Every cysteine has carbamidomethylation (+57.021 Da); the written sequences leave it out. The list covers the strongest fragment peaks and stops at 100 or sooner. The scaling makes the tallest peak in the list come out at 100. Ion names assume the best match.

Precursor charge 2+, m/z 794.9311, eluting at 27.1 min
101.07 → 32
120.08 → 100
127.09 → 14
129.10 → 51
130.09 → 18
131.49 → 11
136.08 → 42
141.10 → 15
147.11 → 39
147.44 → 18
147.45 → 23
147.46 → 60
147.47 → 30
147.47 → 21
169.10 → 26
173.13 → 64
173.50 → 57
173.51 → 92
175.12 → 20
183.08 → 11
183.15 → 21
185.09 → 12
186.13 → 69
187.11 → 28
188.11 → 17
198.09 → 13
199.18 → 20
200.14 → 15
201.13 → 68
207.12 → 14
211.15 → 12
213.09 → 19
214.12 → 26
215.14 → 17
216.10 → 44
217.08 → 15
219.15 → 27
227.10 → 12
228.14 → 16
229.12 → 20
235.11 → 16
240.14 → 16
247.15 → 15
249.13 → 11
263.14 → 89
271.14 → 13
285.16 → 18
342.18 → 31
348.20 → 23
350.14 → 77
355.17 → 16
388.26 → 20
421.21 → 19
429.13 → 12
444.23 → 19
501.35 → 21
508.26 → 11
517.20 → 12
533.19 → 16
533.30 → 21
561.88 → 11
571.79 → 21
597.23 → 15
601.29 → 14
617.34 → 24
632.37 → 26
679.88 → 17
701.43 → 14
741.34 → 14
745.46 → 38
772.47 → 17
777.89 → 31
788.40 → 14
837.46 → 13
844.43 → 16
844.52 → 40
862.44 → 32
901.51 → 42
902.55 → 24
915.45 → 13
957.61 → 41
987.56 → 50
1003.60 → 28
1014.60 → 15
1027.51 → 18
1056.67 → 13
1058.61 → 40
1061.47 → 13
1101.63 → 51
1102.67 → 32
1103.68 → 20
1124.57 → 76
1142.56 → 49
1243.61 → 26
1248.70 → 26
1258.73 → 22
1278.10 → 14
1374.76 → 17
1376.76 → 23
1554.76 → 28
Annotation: 147.11: y1, 533.30: y5, 632.37: y6, 745.46: y7, 844.52: y8, 957.61: y9, 1056.67: y10, 1258.73: y12, 216.10: b2, 533.19: b5, 129.10: y1-H2O, 130.09: y1-NH3, 200.14: y2-H2O, 201.13: y2-NH3, 198.09: b2-H2O, 429.13: b4-NH3, 188.11: a2
ID: NTDDSVLVLVDLSAK
How sure: 0.99
PTMs: none
Intensity explained: 18%
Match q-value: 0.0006
Observed mass: 1587.848 Da
Order taken from the database: N1-T2, D4-S5, D11-A14

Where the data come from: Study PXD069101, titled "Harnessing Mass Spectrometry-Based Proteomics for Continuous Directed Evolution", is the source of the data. The sample is from Saccharomyces cerevisiae. Conditions of this sample: method: nano C18 LC, Orbitrap Fusion DDA, label-free. Enzyme used for proteolysis: trypsin. Fragmentation used: HCD.